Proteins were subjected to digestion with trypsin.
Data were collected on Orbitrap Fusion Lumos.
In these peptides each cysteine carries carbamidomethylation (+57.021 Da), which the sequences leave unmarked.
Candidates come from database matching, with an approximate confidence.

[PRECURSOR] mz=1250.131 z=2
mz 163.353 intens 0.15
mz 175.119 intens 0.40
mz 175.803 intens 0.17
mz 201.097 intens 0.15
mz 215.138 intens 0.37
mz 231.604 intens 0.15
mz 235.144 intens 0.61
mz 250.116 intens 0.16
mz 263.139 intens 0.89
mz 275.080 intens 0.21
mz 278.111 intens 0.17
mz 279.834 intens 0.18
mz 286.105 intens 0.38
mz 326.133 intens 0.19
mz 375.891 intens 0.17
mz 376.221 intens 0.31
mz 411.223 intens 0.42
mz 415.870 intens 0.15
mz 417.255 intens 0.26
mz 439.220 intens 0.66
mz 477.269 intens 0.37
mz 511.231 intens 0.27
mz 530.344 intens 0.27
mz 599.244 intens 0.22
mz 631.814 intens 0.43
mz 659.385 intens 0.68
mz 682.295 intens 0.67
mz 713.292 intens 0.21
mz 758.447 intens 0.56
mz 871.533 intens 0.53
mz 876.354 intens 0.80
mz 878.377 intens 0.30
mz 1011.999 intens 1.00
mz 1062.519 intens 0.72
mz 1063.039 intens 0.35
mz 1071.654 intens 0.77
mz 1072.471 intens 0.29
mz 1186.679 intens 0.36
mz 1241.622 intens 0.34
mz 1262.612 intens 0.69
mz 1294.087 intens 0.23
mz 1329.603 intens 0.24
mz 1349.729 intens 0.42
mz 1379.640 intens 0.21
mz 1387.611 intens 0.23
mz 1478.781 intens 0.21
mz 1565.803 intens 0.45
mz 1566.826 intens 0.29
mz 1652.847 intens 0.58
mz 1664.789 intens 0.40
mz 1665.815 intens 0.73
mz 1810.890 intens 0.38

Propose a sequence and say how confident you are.
VYLTPDGTSSEYDSILVEINKR
Match confidence: 99%

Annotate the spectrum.
175.119 -> y1; 215.138 -> LT internal; 235.144 -> a2; 263.139 -> b2; 376.221 -> b3; 417.255 -> y3; 477.269 -> b4; 530.344 -> y4; 659.385 -> y5; 758.447 -> y6; 871.533 -> y7; 1011.999 -> y18(2+); 1062.519 -> y19(2+); 1071.654 -> y9; 1186.679 -> y10; 1241.622 -> precursor-NH3(2+); 1349.729 -> y11; 1478.781 -> y12; 1565.803 -> y13; 1652.847 -> y14; 1810.890 -> y16

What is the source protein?
Plexin-B2 (PLXNB2, O15031), residues 418 to 439.